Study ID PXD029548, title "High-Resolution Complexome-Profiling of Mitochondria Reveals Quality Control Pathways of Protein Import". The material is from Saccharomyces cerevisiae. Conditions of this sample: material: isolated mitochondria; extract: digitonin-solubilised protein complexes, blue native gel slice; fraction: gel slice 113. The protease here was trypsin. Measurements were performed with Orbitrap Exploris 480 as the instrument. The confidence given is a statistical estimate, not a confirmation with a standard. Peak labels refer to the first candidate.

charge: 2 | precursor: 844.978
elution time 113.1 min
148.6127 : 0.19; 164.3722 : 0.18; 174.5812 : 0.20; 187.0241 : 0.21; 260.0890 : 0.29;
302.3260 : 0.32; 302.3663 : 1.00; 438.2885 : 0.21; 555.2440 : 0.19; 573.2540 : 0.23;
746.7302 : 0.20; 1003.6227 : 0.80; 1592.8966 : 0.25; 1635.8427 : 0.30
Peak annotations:
1003.6227,y9
260.0890,b3 +SGD
573.2540,b6 +LEA
555.2440,b6-H2O
Putative peptide: SGDLEAIPAILTFLTK (0.60)
Observed mass: 1687.941 Da